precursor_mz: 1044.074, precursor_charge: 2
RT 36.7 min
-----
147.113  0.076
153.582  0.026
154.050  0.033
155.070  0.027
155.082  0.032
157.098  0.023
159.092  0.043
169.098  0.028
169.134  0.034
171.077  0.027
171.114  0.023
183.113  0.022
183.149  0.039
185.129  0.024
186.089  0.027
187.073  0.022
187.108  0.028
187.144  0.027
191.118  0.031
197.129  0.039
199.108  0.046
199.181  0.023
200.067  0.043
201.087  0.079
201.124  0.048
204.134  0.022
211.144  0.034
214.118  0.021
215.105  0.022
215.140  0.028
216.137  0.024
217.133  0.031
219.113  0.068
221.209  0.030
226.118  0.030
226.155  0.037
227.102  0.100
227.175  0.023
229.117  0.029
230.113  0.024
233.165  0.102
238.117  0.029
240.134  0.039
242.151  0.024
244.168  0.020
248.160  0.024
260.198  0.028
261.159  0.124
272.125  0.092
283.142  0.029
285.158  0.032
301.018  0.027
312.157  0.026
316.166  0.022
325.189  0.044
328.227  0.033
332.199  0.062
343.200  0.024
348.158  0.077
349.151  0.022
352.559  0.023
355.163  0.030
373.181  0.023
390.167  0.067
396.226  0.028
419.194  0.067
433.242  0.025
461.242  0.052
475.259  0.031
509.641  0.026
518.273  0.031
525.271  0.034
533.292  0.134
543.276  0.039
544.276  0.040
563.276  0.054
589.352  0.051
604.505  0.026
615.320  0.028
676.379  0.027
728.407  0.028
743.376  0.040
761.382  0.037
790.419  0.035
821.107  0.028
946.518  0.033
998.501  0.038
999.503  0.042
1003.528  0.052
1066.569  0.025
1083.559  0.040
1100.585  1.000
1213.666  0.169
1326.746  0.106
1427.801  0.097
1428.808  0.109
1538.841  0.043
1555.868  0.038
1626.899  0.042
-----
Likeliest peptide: LFAEAQTLIPGGVNSPVRAF, 0.99
Formula: C96H151N25O27; Intensity explained: 61%; Backbone bonds with an ion: 13 of 19; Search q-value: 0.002; Source protein: Glutamate-1-semialdehyde 2,1-aminomutase (hemL, A0A0K2GJ57); Protein positions: 9-28; Taxon: Nitrospira moscoviensis; Measured neutral mass: 2086.133 Da; Specificity: one end was not made by the enzyme; Residues the ladder does not order: L1-F2, G12-V13, P16-F20
Labelled peaks: 1100.585 is y11; 1213.666 is y12; 261.159 is b2; 1428.808 is y14+i; 1326.746 is y13; 233.165 is a2; 1427.801 is y14; 272.125 is int(AEA); 201.087 is int(AE); 348.158 is int(FAE); 219.113 is y2-18; 419.194 is int(FAEA); 332.199 is b3; 1003.528 is y10; 461.242 is b4; 589.352 is y5; 325.189 is int(IPGG); 1538.841 is y15-17; 1626.899 is y16; 1083.559 is y11-17; 743.376 is b7-18; 197.129 is int(PV); 183.149 is int(IP-28); 1555.868 is y15; 761.382 is b7; 790.419 is y7; 211.144 is int(IP); 169.134 is int(PV-28); 946.518 is y9; 155.082 is int(PG); 475.259 is y4-17; 215.140 is int(TL); 187.144 is int(TL-28); 676.379 is y6; 433.242 is a4; 230.113 is int(QT); 343.200 is int(QTL); 157.098 is int(GV); 227.175 is int(LI); 199.181 is int(LI-28); 214.118 is int(VN)

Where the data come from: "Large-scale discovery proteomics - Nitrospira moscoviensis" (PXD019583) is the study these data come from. The sample under study is from Nitrospira moscoviensis. Digested with trypsin. Run on Q Exactive.